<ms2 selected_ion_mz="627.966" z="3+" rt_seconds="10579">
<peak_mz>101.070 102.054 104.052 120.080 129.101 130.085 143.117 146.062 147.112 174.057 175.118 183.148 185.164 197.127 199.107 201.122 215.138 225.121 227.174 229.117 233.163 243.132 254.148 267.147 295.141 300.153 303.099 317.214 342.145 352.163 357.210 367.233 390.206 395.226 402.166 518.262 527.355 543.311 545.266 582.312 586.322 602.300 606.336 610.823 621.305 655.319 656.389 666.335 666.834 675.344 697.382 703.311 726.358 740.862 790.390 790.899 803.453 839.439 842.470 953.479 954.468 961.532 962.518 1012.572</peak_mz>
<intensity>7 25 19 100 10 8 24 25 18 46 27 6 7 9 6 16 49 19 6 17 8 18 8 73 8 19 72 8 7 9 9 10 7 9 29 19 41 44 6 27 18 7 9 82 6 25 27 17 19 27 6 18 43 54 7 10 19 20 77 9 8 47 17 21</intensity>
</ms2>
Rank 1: [Acetyl]-MEVMEGPLNLAHQQSR (firm)
Modified residues: acetylation on the N-terminus | Formula: C78H128N24O26S2 | Theoretical neutral mass: 1880.8873 Da | Backbone bonds with an ion: 13 of 15 | From protein: Nuclear receptor-binding factor 2 (NRBF2, Q96F24) | Position in protein: 1-16 | Species: Homo sapiens
Annotation:
y1: 175.118
y3: 390.206
y4: 518.262
y5: 655.319
y6: 726.358
y7: 839.439
y8: 953.479
y10 2+: 582.312
y11 2+: 610.823
y12 2+: 675.344
y13 2+: 740.862
y14 2+: 790.390
b1: 174.057
b2: 303.099
b3: 402.166
y12-H2O 2+: 666.335
y12-NH3 2+: 666.834
a1: 146.062
imm(Q): 101.070
imm(E): 102.054
imm(M): 104.052
Probably co-isolated: FFGTFLPEVAK/2 at m/z 628.34, with y1 147.112, b2 295.141, y3 317.214, b3 352.163, y5 543.311, y6 656.389, y9 961.532

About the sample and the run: The biological material was derived from Homo sapiens. Sample details: material: colorectal tissue, microdissected cells (FFPE); clinical group: adenoma. The protein sample was treated with trypsin for digestion. Ions fragmented via HCD.